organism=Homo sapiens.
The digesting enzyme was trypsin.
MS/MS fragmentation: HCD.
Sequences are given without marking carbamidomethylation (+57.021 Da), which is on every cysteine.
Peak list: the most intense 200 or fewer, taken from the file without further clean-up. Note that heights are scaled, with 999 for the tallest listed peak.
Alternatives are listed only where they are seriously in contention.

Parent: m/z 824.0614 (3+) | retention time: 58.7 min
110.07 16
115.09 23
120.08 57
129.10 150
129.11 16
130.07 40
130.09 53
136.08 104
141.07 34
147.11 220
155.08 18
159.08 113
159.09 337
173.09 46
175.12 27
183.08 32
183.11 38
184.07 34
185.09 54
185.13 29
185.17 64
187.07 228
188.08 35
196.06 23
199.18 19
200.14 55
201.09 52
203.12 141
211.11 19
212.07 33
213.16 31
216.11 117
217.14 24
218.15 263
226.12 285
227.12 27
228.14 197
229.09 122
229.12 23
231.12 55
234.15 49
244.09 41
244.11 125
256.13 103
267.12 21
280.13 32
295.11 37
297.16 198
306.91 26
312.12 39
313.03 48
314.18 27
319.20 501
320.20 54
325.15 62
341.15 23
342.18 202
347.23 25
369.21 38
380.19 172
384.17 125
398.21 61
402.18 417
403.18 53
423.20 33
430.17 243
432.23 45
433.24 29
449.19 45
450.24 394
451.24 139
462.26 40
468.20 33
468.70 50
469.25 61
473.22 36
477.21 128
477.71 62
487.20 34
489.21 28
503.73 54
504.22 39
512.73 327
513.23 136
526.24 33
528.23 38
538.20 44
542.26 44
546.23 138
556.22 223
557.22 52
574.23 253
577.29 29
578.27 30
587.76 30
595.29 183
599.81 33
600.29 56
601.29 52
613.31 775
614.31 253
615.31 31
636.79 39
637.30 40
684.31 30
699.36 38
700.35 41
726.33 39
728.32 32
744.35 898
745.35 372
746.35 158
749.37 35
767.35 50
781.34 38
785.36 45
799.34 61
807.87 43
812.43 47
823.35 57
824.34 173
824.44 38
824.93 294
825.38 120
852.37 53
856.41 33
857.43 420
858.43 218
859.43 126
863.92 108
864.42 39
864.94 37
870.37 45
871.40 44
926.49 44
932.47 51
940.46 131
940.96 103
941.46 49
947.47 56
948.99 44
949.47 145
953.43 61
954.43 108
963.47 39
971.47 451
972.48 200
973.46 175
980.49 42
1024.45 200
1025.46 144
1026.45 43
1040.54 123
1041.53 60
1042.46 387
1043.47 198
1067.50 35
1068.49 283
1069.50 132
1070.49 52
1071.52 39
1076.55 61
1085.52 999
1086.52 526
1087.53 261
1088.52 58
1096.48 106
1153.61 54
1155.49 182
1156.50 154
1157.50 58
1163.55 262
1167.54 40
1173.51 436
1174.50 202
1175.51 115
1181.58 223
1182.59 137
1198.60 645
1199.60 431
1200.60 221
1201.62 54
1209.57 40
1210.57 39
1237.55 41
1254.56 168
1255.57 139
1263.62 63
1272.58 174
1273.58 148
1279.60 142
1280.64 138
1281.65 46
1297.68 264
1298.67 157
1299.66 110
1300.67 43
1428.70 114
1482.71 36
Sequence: GEGWGSPQATAMVLNNLMYMTAK
Confidence in the match: confident
Competing matches: none
Modifications: none | Precursor error: +5.4 ppm | Share of listed intensity explained: 70% | Neutral mass: 2469.162 Da | Order taken from the database: G1-E2, P7-Q8, T10-A11
Labelled peaks: 129.10 y1-H2O, 130.09 y1-NH3, 136.08 immonium Y, 147.11 y1, 155.08 AT-H2O internal, 159.08 a2, 159.09 immonium W, 173.09 AT internal, 185.09 SP internal, 185.17 VL-CO internal, 187.07 b2, 188.08 b2 M+1, 200.14 y2-H2O, 203.12 MV-CO internal, 213.16 VL internal, 216.11 GW-CO internal, 218.15 y2, 226.12 PQ internal, 227.12 PQ internal M+1, 228.14 LN internal, 229.09 NN internal, 231.12 MV internal, 244.09 b3, 244.11 GW internal, 267.12 MY-CO internal, 295.11 MY internal, 297.16 PQA internal, 319.20 y3, 320.20 y3 M+1, 342.18 LNN internal, 398.21 PQAT internal, 402.18 a4, 403.18 a4 M+1, 430.17 b4, 432.23 y4-H2O, 450.24 y4, 451.24 y4 M+1, 469.25 PQATA internal, 473.22 NNLM internal, 487.20 b5, 546.23 a6, 556.22 b6-H2O, 557.22 b6-H2O M+1, 574.23 b6, 595.29 y5-H2O, 599.81 y10^2, 600.29 PQATAM internal, 613.31 y5, 614.31 y5 M+1, 726.33 y6-H2O, 744.35 y6, 745.35 y6 M+1, 781.34 b8-H2O, 799.34 b8, 852.37 b9-H2O, 857.43 y7, 858.43 y7 M+1, 859.43 y7 M+2, 870.37 b9, 940.46 y17-NH3^2, 940.96 y17-NH3^2 M+1, 941.46 y17-NH3^2 M+2, 948.99 y17^2, 953.43 b10-H2O, 971.47 y8, 972.48 y8 M+1, 1024.45 b11-H2O, 1042.46 b11, 1043.47 b11 M+1, 1067.50 y9-H2O, 1068.49 y9-NH3, 1069.50 y9-NH3 M+1, 1085.52 y9, 1086.52 y9 M+1, 1087.53 y9 M+2, 1088.52 y9 M+3, 1155.49 b12-H2O, 1173.51 b12, 1181.58 y10-NH3, 1182.59 y10-NH3 M+1, 1198.60 y10, 1199.60 y10 M+1, 1200.60 y10 M+2, 1254.56 b13-H2O, 1272.58 b13, 1280.64 y11-NH3, 1281.65 y11-NH3 M+1, 1297.68 y11, 1298.67 y11 M+1, 1428.70 y12, 1482.71 y13-NH3